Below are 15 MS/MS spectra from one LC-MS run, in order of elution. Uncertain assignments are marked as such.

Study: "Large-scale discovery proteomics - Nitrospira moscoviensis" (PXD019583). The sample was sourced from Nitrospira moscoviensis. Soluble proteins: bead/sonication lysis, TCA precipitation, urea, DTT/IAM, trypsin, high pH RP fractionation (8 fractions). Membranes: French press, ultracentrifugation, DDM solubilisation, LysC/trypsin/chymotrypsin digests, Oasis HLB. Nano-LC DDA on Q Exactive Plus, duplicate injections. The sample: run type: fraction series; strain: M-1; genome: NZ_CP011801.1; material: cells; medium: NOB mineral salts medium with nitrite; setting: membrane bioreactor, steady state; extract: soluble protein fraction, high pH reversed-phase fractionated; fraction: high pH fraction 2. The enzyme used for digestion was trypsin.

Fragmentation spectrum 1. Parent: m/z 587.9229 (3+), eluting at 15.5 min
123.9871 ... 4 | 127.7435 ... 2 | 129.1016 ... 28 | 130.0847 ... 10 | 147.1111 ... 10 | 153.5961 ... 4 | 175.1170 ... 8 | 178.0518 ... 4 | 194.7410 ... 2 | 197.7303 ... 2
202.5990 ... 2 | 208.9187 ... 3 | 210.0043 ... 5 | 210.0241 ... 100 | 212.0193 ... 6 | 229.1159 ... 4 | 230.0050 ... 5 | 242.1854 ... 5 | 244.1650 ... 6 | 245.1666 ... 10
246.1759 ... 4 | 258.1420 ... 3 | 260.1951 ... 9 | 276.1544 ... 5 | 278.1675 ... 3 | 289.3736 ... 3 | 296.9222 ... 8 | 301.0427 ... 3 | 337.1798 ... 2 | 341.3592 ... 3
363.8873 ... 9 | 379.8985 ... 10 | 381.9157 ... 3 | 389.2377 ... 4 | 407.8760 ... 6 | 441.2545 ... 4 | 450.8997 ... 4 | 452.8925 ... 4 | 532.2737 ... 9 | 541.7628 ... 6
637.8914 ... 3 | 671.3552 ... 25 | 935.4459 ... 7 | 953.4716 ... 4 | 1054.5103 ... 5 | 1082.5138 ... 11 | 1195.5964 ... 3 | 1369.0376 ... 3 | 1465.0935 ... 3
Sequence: unknown
Precursor neutral mass: 1760.747 Da

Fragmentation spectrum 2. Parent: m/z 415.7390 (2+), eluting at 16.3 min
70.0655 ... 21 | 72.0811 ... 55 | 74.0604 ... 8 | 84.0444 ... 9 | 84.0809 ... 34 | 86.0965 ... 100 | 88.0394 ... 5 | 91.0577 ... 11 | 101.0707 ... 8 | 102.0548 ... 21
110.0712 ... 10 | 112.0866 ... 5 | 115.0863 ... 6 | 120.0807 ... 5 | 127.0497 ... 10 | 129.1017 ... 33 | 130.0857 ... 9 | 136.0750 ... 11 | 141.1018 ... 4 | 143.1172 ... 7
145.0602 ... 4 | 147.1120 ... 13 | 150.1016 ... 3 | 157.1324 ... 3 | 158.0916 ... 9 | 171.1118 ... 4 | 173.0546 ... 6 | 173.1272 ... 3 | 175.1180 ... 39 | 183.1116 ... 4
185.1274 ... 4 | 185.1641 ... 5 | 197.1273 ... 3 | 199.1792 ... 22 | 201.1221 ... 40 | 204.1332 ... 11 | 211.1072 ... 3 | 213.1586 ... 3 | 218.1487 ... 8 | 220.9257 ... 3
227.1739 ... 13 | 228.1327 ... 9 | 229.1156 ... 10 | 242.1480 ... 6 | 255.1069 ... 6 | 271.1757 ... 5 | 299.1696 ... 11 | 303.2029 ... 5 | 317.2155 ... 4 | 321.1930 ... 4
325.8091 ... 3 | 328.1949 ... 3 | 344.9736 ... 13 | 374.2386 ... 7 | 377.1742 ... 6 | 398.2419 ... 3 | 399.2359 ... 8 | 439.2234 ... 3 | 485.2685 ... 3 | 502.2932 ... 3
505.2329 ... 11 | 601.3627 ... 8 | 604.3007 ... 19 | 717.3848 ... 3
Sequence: LLVQSDR 0.85; else something unlisted 0.15
Monoisotopic mass: 829.4658 Da
From protein: Bifunctional IPC transferase and DIPP synthase (NITMOv2_0605, A0A0K2G7U2)
Precursor neutral mass: 829.463 Da
Interpreted peaks: y(1) (175.12) | y(3) (377.17) | y(4) (505.23) | y(5) (604.30) | y(6) (717.38) | b(2) (227.17) | y(1)-NH3 (158.09) | a(2) (199.18) | V immonium (72.08) | Q-NH3 immonium (84.04) | L/I immonium (86.10) | D immonium (88.04) | Q immonium (101.07) | R-NH3 immonium (112.09)

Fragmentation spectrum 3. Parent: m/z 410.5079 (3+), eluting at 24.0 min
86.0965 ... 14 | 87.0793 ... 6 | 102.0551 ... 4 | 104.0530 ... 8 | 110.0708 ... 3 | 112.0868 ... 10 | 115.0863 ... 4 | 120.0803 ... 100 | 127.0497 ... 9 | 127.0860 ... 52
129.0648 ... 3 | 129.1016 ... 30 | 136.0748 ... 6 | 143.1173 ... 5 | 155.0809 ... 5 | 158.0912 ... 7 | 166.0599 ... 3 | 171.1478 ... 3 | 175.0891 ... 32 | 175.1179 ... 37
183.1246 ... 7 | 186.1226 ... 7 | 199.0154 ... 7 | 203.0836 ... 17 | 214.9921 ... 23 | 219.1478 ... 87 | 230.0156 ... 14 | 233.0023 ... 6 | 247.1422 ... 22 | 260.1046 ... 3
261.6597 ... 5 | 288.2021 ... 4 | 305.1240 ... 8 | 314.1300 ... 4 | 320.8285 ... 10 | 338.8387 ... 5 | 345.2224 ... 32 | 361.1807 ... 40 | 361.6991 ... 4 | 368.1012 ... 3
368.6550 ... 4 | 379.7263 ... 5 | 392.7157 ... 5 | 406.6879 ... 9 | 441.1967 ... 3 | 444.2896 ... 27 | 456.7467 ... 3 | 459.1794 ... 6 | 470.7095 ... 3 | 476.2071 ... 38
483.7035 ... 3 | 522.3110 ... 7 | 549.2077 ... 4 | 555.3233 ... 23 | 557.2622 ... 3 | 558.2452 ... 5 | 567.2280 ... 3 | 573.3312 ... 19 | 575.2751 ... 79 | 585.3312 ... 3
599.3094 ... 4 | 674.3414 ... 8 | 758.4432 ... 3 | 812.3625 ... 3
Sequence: no confident match
Precursor neutral mass: 1228.502 Da

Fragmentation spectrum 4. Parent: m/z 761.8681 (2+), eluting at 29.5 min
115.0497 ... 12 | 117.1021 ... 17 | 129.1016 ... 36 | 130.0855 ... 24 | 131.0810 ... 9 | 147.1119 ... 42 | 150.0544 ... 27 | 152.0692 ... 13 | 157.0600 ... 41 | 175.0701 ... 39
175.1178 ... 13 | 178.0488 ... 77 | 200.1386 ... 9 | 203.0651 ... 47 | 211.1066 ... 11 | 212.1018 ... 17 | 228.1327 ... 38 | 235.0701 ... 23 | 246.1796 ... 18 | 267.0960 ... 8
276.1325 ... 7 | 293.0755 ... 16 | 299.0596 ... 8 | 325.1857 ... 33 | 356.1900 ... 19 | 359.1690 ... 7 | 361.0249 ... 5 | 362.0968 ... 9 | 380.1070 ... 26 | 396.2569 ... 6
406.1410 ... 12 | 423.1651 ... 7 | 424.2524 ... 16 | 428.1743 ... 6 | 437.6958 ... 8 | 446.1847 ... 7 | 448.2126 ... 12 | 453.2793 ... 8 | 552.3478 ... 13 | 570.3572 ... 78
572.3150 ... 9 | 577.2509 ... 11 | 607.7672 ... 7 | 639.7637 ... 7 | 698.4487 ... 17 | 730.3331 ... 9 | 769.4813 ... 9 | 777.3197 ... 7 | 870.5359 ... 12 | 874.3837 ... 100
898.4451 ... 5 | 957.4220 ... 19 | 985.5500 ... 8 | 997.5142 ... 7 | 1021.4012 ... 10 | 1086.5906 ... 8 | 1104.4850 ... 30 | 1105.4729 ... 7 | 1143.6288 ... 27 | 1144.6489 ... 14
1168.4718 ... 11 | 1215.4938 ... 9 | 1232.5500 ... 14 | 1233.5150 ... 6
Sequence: none found
Precursor neutral mass: 1521.722 Da

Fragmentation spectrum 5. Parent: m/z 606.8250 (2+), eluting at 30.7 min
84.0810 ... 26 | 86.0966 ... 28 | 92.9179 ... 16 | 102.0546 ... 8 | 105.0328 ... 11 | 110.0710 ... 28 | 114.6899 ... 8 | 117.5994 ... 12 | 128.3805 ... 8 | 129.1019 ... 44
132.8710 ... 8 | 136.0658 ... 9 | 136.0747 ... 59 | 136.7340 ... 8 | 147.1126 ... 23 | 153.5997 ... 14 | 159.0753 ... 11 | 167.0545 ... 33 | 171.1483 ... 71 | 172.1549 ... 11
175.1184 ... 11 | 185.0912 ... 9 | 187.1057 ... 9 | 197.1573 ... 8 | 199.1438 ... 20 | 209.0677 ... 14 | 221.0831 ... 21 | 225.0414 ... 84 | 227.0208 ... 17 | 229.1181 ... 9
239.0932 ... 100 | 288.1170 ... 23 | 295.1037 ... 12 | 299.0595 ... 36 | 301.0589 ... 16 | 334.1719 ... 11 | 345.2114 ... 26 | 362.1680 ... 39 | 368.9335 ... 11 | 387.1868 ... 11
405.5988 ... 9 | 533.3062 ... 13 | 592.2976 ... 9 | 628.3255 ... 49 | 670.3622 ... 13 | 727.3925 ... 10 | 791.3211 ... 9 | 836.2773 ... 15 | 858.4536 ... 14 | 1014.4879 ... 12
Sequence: VVSAEVPGEPTK 0.85; else something unlisted 0.15
Monoisotopic mass: 1211.6398 Da
From protein: NADH-quinone oxidoreductase subunit I (nuoI, A0A0K2G8Q5)
Precursor neutral mass: 1211.635 Da
Interpreted peaks: y(1) (147.11) | y(3) (345.21) | y(6) (628.33) | y(7) (727.39) | y(10) (1014.49) | b(2) (199.14) | y(1)-H2O (129.10) | a(2) (171.15) | K-NH3 immonium (84.08) | E immonium (102.05)

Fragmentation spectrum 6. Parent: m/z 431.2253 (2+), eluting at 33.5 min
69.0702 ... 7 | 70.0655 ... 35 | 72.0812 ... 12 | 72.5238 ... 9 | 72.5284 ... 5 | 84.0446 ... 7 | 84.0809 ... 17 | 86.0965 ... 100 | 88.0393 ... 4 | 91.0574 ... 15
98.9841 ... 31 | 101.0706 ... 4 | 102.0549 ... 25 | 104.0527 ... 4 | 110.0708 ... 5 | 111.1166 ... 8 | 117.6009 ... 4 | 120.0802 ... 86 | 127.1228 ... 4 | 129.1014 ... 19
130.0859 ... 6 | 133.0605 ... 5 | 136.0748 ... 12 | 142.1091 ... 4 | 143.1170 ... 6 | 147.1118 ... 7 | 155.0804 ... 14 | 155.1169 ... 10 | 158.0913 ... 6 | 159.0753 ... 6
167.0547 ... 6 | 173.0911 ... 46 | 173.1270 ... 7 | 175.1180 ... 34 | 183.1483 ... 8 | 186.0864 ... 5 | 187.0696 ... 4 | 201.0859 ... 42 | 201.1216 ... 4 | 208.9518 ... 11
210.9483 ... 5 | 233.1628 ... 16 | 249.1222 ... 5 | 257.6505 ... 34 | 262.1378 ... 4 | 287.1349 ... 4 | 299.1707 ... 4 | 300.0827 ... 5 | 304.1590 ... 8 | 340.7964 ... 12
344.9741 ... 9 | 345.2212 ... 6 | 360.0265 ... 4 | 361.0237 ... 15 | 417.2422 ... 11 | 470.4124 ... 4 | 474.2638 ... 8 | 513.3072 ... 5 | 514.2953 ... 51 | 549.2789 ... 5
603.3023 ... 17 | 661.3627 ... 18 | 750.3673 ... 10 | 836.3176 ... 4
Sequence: AEFPIER 0.85; else something unlisted 0.15
Monoisotopic mass: 860.4392 Da
From protein: Nitroreductase domain-containing protein (NITMOv2_2442, A0A0K2GD22)
Precursor neutral mass: 860.436 Da
Interpreted peaks: y(1) (175.12) | y(2) (304.16) | y(3) (417.24) | y(4) (514.30) | y(4) 2+ (257.65) | y(5) (661.36) | b(2) (201.09) | y(1)-NH3 (158.09) | y(2)-NH3 (287.13) | a(2) (173.09) | P immonium (70.07) | E-H2O immonium (84.04) | L/I immonium (86.10) | E immonium (102.05) | F immonium (120.08)

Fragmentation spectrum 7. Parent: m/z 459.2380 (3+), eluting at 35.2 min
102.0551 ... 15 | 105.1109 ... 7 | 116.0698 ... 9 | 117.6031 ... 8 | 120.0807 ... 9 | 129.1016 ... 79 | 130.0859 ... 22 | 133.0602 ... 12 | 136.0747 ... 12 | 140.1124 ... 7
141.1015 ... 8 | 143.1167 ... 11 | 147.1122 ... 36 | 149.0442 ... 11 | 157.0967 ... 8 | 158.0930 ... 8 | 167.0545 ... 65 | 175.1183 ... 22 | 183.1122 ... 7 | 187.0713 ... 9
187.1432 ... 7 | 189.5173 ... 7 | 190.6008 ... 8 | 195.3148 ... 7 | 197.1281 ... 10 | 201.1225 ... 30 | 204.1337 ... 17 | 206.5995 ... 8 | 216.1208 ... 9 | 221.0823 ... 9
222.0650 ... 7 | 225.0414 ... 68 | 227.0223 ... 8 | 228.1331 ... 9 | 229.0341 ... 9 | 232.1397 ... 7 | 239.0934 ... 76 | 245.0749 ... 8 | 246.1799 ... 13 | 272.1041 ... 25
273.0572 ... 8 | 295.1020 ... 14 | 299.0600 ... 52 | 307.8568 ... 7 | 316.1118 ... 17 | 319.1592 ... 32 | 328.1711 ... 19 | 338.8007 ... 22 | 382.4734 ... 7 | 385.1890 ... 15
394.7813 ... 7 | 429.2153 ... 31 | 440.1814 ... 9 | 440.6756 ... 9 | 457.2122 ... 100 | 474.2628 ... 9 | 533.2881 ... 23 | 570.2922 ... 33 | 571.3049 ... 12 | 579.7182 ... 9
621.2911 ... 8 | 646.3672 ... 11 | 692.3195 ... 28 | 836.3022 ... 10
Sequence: no peptide assigned
Precursor neutral mass: 1374.692 Da

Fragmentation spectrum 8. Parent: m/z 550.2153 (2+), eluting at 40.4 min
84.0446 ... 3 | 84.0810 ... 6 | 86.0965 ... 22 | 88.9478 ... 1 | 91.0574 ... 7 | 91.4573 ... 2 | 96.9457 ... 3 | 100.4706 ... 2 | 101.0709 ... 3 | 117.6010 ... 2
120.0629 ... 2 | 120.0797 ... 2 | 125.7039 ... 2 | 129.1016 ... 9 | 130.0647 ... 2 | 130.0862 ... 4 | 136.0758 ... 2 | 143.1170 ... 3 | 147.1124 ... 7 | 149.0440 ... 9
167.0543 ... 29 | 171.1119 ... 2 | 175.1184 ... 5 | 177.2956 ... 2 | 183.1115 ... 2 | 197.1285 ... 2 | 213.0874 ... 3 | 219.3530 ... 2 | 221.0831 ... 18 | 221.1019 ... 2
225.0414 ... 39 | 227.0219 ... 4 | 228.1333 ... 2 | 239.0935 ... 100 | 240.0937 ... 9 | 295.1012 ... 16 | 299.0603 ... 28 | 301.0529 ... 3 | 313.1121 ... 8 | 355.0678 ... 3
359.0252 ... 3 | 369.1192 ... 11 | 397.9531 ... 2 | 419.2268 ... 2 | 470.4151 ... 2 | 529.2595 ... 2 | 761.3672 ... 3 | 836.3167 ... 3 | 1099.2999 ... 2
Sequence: none found
Precursor neutral mass: 1098.416 Da

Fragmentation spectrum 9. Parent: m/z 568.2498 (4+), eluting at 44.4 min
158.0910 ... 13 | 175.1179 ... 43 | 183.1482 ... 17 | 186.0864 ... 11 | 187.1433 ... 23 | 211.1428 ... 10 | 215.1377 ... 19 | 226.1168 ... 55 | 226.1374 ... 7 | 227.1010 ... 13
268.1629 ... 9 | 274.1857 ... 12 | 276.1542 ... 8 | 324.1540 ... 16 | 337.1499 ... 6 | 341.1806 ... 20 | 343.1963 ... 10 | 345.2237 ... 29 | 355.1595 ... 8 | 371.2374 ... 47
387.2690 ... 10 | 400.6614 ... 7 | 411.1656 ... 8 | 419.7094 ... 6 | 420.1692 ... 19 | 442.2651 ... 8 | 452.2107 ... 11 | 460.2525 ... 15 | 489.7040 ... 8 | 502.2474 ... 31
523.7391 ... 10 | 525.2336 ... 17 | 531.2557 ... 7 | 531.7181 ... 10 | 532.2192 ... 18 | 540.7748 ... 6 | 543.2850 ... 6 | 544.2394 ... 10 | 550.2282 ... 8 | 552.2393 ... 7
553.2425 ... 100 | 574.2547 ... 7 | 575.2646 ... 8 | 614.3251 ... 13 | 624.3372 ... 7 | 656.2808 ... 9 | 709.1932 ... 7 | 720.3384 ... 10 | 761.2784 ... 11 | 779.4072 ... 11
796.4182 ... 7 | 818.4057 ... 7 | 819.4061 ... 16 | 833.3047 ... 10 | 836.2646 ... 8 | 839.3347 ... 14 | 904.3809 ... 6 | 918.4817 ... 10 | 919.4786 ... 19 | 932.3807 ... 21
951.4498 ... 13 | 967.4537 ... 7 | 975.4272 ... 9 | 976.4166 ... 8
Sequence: no reliable match
Precursor neutral mass: 2268.970 Da

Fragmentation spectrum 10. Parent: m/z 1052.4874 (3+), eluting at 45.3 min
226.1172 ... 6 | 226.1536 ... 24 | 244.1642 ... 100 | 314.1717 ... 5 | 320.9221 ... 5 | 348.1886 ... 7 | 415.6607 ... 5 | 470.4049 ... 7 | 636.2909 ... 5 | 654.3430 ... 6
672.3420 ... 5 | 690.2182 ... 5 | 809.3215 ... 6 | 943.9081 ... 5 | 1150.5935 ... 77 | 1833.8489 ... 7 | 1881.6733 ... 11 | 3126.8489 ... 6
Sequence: no confident match
Precursor neutral mass: 3154.440 Da

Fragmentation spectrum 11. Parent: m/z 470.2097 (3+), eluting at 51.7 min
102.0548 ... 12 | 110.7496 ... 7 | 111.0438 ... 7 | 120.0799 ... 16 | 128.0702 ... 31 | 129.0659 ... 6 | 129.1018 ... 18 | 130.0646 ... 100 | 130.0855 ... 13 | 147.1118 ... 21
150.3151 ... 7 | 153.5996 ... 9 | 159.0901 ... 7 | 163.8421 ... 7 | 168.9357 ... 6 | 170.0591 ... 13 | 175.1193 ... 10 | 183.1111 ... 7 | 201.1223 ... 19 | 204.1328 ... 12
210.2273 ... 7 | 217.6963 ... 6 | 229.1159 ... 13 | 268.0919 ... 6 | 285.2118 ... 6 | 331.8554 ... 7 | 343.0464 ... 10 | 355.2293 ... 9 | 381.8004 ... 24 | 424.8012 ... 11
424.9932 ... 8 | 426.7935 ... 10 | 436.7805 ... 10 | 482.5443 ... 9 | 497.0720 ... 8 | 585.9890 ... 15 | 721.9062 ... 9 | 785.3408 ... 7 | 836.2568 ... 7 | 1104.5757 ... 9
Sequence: unknown
Precursor neutral mass: 1407.607 Da

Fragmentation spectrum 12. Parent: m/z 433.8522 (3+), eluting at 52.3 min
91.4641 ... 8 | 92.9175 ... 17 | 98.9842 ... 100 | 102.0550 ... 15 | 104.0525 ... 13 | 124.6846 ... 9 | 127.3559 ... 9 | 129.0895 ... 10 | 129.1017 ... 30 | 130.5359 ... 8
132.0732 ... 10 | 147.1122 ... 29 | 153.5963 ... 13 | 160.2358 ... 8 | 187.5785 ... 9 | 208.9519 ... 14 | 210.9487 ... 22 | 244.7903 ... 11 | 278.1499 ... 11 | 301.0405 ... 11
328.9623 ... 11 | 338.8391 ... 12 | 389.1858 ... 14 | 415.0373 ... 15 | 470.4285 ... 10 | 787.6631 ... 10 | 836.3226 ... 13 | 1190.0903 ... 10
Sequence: no peptide assigned
Precursor neutral mass: 1298.535 Da

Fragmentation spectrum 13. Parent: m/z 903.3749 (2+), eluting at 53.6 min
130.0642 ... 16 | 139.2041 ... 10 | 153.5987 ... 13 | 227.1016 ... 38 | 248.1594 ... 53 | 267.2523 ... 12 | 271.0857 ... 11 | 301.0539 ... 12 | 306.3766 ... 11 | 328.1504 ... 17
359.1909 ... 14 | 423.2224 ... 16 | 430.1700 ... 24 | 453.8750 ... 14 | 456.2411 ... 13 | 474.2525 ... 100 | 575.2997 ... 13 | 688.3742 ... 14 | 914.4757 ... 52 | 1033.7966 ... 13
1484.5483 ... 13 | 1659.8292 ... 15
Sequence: not identified
Precursor neutral mass: 1804.735 Da

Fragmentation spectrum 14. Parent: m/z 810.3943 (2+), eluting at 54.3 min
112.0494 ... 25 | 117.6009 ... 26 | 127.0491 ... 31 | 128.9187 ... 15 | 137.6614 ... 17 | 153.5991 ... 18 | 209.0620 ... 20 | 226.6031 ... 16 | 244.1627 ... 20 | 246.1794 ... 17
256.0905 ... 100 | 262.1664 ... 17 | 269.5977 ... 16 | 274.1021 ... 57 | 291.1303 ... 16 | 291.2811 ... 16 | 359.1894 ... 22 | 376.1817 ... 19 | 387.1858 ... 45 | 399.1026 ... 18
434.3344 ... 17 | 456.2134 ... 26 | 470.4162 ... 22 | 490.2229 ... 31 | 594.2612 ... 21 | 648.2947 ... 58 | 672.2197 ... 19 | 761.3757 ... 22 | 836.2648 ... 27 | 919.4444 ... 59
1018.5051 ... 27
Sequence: none found
Precursor neutral mass: 1618.774 Da

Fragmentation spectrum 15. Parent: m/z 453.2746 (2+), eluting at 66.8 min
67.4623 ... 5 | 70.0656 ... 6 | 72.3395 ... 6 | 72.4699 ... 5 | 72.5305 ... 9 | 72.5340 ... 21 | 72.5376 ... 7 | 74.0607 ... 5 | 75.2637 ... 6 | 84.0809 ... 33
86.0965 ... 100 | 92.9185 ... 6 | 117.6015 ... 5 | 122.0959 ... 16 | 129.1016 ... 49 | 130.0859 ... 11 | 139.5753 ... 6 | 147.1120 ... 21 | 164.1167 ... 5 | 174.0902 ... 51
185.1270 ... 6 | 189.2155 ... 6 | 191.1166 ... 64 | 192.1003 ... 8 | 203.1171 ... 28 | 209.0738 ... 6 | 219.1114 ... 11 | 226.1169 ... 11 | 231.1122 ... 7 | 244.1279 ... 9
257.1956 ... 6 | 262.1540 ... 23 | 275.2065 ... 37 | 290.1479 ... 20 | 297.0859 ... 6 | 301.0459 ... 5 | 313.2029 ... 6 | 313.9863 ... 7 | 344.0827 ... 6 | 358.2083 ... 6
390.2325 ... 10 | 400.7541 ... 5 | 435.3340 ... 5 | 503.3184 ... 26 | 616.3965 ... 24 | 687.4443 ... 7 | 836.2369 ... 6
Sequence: unidentified
Precursor neutral mass: 904.535 Da